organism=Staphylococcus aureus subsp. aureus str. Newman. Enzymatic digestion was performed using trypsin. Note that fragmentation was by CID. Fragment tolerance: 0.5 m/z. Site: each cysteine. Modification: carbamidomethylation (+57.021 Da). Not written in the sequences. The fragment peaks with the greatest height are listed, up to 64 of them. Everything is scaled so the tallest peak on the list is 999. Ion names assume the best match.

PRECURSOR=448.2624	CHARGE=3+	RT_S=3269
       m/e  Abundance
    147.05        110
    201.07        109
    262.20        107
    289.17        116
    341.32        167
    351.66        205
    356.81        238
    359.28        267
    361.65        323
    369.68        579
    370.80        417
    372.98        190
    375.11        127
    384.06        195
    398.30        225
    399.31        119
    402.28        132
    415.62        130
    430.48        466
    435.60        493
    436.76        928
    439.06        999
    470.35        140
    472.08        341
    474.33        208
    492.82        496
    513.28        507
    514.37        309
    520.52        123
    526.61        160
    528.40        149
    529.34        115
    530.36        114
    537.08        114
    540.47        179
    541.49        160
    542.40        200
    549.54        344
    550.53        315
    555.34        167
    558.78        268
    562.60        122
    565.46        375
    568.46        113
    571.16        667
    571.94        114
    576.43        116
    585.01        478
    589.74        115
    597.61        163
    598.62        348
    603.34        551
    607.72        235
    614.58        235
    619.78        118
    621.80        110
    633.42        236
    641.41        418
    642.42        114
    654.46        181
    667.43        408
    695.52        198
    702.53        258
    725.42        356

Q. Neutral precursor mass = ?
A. 1341.765 Da; that is (m/z − 1.00728) times 3.

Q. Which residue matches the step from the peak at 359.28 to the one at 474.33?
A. The peaks are 115.05 apart, matching aspartate (D) with residue mass 115.03.

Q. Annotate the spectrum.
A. 147.05 [y1]; 359.28 [y3]; 474.33 [y4]; 603.34 [y5]; 351.66 [y6²⁺]; 537.08 [y9²⁺]; 513.28 [b4]; 641.41 [b5]; 435.60 [b7²⁺]; 492.82 [b8²⁺]; 542.40 [b9²⁺]; 642.42 [b5 iso1]

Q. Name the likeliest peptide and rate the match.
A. NRIEKVEDVLK
Estimated confidence: 99%

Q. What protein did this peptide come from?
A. Polyribonucleotide nucleotidyltransferase (pnp, A6QGH3), residues 661 to 671.